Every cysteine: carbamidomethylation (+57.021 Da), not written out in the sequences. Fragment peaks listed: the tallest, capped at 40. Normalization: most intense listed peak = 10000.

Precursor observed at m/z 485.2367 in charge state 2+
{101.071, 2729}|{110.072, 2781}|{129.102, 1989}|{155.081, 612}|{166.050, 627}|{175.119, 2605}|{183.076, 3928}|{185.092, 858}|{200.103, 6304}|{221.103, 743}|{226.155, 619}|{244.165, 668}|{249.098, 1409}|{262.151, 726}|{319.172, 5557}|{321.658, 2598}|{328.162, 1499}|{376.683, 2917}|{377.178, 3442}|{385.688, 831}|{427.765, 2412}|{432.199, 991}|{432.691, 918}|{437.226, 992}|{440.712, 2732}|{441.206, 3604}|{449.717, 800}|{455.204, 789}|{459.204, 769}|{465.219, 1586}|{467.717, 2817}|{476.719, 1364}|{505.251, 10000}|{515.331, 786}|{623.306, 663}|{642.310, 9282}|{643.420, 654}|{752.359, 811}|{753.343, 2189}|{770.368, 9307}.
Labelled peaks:
505.251,y4+
770.368,y6+
642.310,y5+
200.103,b2+
319.172,y3+
183.076,b2-NH3+
441.206,y7-NH3++
377.178,y6-NH3++
376.683,y6-H2O++
110.072,imm(H)
440.712,y7-H2O++
101.071,imm(Q)
175.119,y1+
321.658,y5++
753.343,y6-NH3+
465.219,b4+
328.162,b3+
476.719,parent-NH3++
437.226,a4+
385.688,y6++
752.359,y6-H2O+
449.717,y7++
262.151,y2+
Proposed peptides:
1. AQQHWGSR (0.99)
Modified residues: none
Molecular formula: C41H60N16O12
Calculated monoisotopic mass: 968.4577 Da
Mass error: +1.2 ppm
Share of listed intensity explained: 81%
Bond coverage: 7 of 7
Protein match: DNA polymerase delta subunit 2 (Pold2, O35654)
Residues: 69-76
Protein's organism: Mus musculus
Measured neutral mass: 968.459 Da
Order taken from the database: none

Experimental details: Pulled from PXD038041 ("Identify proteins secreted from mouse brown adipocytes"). organism=Mus musculus. Serum-free conditioned medium (24 h) concentrated with 3-kDa filter; 10 µg SDS-PAGE, <40 kDa region cut into ten bands, in-gel trypsin digestion; nanoLC-MS/MS on Q Exactive, data-dependent top-15. The sample: strain: immortalized brown preadipocytes; material: conditioned medium of differentiated brown adipocytes; medium: serum-free medium, 24 h; extract: 3-kDa concentrated secreted proteins, in-gel tryptic digest. Protease: trypsin. Data acquired on Q Exactive.